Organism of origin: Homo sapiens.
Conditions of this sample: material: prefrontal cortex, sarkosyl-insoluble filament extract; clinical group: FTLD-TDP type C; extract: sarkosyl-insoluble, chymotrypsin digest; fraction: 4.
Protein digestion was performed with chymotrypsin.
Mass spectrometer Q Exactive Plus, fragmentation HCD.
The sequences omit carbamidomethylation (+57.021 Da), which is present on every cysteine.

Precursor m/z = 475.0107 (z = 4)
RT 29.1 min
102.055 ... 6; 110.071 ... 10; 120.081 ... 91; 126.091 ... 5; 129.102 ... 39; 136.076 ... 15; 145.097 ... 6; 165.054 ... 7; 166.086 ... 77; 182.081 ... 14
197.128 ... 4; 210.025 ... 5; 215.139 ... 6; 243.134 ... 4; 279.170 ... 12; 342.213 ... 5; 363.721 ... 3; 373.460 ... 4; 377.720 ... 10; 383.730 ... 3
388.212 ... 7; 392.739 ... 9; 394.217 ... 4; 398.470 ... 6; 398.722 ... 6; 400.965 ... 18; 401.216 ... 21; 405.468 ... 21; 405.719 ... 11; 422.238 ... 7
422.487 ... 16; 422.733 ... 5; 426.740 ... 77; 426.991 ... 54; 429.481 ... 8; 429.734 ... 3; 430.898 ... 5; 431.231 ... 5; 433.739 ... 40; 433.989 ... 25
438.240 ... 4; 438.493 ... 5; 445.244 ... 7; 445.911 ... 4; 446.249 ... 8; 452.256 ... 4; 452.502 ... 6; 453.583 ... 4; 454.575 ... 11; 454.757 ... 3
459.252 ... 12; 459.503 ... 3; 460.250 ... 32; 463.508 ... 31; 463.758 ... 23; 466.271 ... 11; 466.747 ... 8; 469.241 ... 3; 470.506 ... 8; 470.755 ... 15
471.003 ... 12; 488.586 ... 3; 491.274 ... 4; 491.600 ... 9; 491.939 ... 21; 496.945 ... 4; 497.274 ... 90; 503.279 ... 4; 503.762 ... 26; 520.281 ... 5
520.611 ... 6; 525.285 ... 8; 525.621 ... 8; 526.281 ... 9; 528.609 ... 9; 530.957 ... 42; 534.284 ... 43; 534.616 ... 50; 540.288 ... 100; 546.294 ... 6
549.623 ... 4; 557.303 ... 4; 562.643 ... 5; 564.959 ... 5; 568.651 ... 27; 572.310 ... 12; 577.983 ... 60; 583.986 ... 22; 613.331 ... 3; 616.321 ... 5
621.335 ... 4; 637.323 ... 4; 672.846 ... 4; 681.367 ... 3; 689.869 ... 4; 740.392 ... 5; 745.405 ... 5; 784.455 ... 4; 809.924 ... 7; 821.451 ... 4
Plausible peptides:
  RRLQAEHDRQAKELF | 98%
PTMs: none
Theoretical neutral mass: 1896.0078 Da
Precursor mass error: +3.1 ppm
Intensity explained: 38%
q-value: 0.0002
Species: Homo sapiens
Ion assignments: 540.288 is b13^3; 120.081 is imm F; 497.274 is b12^3; 166.086 is y1; 577.983 is b14^3; 503.762 is b8^2; 470.755 is precursor-NH3^4; 279.170 is y2; 471.003 is precursor-NH3^4+i; 454.575 is b11^3; 110.071 is imm H; 377.720 is b6^2; 470.506 is precursor-H2O^4; 446.249 is b7^2; 388.212 is b9^3; 809.924 is b13^2; 102.055 is imm E; 745.405 is b12^2; 431.231 is b10^3+i; 430.898 is b10^3; 637.323 is b10-NH3^2; 672.846 is b11-NH3^2; 681.367 is b11^2